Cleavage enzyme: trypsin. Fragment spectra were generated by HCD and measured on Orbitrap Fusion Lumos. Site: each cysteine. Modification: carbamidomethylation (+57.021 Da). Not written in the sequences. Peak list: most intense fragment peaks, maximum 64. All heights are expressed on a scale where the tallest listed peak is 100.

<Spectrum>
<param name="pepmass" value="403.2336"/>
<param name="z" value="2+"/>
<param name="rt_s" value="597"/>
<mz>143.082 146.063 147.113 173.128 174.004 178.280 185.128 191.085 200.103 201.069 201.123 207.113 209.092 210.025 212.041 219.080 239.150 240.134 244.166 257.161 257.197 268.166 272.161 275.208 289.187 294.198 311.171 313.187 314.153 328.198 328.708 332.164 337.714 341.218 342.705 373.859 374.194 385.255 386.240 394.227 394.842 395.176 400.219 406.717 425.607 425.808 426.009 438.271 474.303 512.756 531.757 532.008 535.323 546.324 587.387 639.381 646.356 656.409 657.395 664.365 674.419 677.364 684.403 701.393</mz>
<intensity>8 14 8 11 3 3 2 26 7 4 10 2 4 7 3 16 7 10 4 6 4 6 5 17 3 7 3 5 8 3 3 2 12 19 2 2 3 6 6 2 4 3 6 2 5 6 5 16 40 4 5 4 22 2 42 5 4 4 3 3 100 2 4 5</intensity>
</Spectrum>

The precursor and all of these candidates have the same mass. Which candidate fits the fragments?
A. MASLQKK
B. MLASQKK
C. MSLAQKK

C, which is MSLAQKK.

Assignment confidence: 99%
Fragment assignments: 147.113: y1, 275.208: y2, 474.303: y4, 587.387: y5, 294.198: y5++, 674.419: y6, 337.714: y6++, 219.080: b2, 332.164: b3, 257.197: y2-H2O, 385.255: y3-H2O, 386.240: y3-NH3, 656.409: y6-H2O, 657.395: y6-NH3, 328.708: y6-H2O++, 201.069: b2-H2O, 314.153: b3-H2O, 191.085: a2, 394.227: precursor-H2O++, 173.128: int. SL-CO, 185.128: int. LA, 200.103: int. AQ, 201.123: int. SL, 257.161: int. QK, 272.161: int. SLA, 313.187: int. LAQ, 328.198: int. AQK, 400.219: int. SLAQ
Further peaks fit a co-eluting peptide: AAEPPPPK/2 at m/z 403.72, with 143.082: b2, 244.166: y2, 341.218: y3, 438.271: y4, 535.323: y5, 664.365: y6